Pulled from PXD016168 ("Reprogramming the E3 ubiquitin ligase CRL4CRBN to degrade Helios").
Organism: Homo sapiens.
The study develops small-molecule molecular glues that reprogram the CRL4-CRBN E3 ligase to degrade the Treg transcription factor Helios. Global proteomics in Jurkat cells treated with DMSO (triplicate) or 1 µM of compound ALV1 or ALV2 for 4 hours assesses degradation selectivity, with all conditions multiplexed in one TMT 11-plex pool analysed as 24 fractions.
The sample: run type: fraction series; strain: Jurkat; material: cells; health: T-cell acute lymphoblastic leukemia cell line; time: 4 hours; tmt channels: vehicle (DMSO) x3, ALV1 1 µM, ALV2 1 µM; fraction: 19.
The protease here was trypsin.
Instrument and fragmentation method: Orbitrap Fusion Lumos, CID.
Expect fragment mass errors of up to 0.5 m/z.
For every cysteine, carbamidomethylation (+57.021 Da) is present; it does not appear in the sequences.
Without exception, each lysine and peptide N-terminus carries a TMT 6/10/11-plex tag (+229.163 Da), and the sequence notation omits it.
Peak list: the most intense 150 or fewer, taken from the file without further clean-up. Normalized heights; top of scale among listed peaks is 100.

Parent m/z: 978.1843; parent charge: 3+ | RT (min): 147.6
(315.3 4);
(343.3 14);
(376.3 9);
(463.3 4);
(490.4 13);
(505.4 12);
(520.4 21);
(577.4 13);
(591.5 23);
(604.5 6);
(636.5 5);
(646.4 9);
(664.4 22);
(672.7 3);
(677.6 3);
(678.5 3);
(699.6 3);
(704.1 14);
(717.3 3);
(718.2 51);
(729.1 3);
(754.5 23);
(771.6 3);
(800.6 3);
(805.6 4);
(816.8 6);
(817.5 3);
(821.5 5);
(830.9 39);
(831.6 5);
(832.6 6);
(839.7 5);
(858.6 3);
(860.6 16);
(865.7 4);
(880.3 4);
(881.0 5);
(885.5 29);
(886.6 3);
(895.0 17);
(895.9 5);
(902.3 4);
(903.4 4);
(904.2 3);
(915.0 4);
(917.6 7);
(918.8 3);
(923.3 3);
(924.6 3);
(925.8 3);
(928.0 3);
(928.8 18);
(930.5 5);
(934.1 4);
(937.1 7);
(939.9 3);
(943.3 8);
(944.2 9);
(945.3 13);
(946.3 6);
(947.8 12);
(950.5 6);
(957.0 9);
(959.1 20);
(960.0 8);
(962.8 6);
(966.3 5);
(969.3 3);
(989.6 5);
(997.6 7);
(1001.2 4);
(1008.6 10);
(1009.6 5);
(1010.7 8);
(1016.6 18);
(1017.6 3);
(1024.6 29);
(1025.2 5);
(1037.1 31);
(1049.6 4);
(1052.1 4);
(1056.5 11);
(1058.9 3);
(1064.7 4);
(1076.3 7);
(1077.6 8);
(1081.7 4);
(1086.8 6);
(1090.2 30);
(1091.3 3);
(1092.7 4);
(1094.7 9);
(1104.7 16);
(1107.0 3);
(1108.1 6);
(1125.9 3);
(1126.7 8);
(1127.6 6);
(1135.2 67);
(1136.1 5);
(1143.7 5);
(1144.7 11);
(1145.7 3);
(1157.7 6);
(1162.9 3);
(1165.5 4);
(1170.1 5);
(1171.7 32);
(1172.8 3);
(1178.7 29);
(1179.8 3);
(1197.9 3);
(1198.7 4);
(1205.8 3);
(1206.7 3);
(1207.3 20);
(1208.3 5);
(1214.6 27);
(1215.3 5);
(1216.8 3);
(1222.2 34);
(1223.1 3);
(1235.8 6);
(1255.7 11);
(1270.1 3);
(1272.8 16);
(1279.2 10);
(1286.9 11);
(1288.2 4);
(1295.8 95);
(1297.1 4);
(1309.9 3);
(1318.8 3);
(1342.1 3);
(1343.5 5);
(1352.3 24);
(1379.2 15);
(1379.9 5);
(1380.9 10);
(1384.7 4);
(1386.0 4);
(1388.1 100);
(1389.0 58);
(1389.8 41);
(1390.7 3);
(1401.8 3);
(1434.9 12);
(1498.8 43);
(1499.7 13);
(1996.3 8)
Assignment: IFSSPVGCKPEQQMMYAGSK
Confidence: 0.99
Chemical formula: C121[13C]12H213N28[15N]3O36S3 | Share of listed intensity explained: 54% | Bond coverage: 19 of 19 | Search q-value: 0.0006
Fragment assignments:
- y1, 376.3
- y2, 463.3
- y3, 520.4
- y4, 591.5
- y5, 754.5
- y6, 885.5
- y7, 1016.6
- y8, 1144.7
- y9, 1272.8
- y10, 1401.8
- y11, 1498.8
- y12^2, 928.8
- y13^2, 1008.6
- y14^2, 1037.1
- y15^2, 1086.8
- y16^2, 1135.2
- y17^2, 1178.7
- y18^2, 1222.2
- y19^2, 1295.8
- b1, 343.3
- b2, 490.4
- b3, 577.4
- b4, 664.4
- b6, 860.6
- b7, 917.6
- b8, 1077.6
- b9, 1434.9
- b9^2, 718.2
- b11^2, 830.9
- b12^2, 895.0
- b13^2, 959.1
- b14^2, 1024.6
- b15^2, 1090.2
- b16^2, 1171.7
- b17^2, 1207.3
- b18^2, 1235.8
- b19^2, 1279.2
- y9-17, 1255.7
- y19-18^2, 1286.9
- b4-18, 646.4
- a1, 315.3
- y6+i, 886.6
- b7+i, 918.8
- y7+i, 1017.6
- y8+i, 1145.7
- y11+i, 1499.7